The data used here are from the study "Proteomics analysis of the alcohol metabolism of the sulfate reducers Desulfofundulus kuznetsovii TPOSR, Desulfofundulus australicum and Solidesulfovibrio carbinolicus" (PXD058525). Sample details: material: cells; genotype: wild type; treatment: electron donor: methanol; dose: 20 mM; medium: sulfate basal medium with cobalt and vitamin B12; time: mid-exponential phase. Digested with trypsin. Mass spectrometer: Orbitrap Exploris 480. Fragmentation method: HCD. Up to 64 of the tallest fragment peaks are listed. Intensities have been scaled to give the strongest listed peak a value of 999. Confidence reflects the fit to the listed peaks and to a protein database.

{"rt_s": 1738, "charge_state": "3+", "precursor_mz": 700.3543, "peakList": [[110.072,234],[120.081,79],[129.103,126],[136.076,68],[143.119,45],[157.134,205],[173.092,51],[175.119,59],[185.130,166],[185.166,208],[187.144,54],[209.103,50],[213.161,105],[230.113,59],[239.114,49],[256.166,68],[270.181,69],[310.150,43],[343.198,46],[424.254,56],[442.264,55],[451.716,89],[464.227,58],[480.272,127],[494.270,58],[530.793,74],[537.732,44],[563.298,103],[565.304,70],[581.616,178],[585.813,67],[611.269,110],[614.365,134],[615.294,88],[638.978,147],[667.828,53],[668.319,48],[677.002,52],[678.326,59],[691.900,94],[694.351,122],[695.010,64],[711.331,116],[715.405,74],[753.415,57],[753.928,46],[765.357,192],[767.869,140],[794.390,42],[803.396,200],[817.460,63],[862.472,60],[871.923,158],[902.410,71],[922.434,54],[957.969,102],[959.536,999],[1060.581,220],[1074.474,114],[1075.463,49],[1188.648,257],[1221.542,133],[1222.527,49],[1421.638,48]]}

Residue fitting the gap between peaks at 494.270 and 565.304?
Gap of 71.034 observed, consistent with residue mass 71.037 for alanine (A).

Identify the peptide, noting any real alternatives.
AIATHALSIFGDHSDVMSAR
Estimated probability: 99%
Not ruled out: none found

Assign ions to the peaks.
175.12 [y1] | 464.23 [y4] | 563.30 [y5] | 678.33 [y6] | 765.36 [y7] | 902.41 [y8] | 451.72 [y8^2+] | 1074.47 [y10] | 537.73 [y10^2+] | 1221.54 [y11] | 611.27 [y11^2+] | 1421.64 [y13] | 711.33 [y13^2+] | 767.87 [y14^2+] | 803.40 [y15^2+] | 871.92 [y16^2+] | 922.43 [y17^2+] | 615.29 [y17^3+] | 957.97 [y18^2+] | 638.98 [y18^3+] | 185.13 [b2] | 256.17 [b3] | 494.27 [b5] | 565.30 [b6] | 794.39 [y15-18^2+] | 157.13 [a2] | 694.35 [prec-18^3+] | 173.09 [int(AT)] | 209.10 [int(HA)] | 239.11 [int(TH)] | 310.15 [int(ATH)] | 110.07 [imm(H)] | 120.08 [imm(F)]
Likely interfering peptide: LVGATPFTPATGLR/2 at m/z 700.90, with 213.16 [b2] | 270.18 [b3] | 442.26 [b5] | 614.37 [y6] | 715.41 [y7] | 959.54 [y9] | 1060.58 [y10]